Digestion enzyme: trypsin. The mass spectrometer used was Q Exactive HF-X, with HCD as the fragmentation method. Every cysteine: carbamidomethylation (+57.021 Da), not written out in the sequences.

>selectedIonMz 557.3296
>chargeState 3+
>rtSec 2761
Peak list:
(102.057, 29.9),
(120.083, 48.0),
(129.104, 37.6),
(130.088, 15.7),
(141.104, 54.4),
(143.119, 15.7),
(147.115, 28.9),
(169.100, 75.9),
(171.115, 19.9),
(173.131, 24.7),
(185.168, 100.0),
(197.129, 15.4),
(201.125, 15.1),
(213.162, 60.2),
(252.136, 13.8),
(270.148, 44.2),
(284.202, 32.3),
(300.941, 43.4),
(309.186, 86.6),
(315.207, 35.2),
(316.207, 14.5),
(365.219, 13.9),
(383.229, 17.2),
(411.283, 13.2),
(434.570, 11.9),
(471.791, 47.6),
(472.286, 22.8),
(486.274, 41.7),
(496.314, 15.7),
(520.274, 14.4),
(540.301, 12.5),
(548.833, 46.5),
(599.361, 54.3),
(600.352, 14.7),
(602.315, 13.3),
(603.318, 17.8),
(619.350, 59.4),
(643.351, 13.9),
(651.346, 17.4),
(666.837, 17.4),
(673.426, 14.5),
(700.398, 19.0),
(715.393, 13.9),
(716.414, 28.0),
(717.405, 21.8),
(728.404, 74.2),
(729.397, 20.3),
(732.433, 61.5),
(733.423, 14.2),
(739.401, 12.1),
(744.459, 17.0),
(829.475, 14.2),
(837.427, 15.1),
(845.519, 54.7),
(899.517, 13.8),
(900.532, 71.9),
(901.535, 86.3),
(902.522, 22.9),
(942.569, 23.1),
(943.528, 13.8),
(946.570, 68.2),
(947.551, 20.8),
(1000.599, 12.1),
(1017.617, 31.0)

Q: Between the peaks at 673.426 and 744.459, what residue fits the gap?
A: The gap is 71.033, which matches alanine (A), residue mass 71.037.

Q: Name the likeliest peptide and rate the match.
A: RLDTLEPTANLTVVK
Posterior probability: 99%

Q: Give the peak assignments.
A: 728.404 (b6+) | 845.519 (y8+) | 599.361 (b5+) | 471.791 (y9++) | 486.274 (b4+) | 129.104 (y1-H2O+) | 102.057 (immonium E) | 147.115 (y1+) | 173.131 (y3++) | 942.569 (y9+) | 744.459 (y7+) | 130.088 (y1-NH3+) | 673.426 (y6+)